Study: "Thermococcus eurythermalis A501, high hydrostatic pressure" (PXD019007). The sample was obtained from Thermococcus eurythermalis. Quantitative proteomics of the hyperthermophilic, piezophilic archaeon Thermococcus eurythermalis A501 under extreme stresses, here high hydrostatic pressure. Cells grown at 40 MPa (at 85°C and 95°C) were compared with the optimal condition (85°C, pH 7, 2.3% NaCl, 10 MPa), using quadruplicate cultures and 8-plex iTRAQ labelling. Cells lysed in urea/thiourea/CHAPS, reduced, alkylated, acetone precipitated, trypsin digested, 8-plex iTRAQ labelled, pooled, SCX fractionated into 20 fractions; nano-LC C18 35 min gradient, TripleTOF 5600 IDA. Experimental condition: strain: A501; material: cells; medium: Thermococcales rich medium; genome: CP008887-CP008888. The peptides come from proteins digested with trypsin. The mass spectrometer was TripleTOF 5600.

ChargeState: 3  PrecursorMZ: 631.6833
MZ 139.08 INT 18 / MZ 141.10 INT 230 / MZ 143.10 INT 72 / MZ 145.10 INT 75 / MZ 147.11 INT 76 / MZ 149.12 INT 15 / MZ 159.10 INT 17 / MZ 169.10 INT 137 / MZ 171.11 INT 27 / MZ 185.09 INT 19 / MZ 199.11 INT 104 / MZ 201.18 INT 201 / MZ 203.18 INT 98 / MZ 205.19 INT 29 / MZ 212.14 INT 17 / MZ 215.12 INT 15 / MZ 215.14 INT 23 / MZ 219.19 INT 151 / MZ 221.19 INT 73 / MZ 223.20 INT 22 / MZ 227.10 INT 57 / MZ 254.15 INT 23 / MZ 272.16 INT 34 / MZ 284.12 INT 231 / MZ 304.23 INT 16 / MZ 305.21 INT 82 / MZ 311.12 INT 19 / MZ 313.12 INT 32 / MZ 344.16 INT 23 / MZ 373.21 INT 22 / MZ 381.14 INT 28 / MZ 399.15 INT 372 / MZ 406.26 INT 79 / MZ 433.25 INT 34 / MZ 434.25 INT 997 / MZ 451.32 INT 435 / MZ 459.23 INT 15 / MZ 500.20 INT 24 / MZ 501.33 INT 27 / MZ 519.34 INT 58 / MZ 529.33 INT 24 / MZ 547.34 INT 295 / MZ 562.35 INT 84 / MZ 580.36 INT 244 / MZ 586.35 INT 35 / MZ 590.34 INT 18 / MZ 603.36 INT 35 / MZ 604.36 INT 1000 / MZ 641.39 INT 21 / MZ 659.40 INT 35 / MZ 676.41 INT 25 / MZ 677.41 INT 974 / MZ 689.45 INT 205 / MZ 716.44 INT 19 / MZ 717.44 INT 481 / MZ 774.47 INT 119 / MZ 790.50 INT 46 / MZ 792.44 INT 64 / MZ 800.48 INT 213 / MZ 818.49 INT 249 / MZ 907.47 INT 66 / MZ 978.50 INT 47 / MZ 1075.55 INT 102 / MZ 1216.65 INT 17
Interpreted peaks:
451.32 y1
580.36 y2
677.41 y3
792.44 y4
907.47 y5
978.50 y6
1075.55 y7
434.25 b1
547.34 b2
604.36 b3
717.44 b4
818.49 b5
1216.65 b9
562.35 y2-H2O
659.40 y3-H2O
529.33 b2-H2O
586.35 b3-H2O
800.48 b5-H2O
406.26 a1
519.34 a2
689.45 a4
790.50 a5
169.10 int. PA
171.11 int. IG
199.11 int. TP
215.14 int. LT
227.10 int. PE
254.15 int. GLT-H2O
272.16 int. GLT
284.12 int. PAD
399.15 int. PADD
305.21 tag ion
Call: (itraq8)-EIGLTPADDPEK(itraq8)
Confidence in the match: 99%
Chemical formula: C69[13C]14H137N19[15N]2O28 | Theoretical neutral mass: 1892.0352 Da | Mass error: -3.8 ppm | Intensity explained: 81% | Cleavages seen: 11 of 11 | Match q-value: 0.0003 | From protein: Small ribosomal subunit protein eS1 (rps3ae, A0A097QVS8) | Position in protein: 35-46 | Species: Thermococcus eurythermalis | Precursor neutral mass: 1892.028 Da | Residues the ladder does not order: none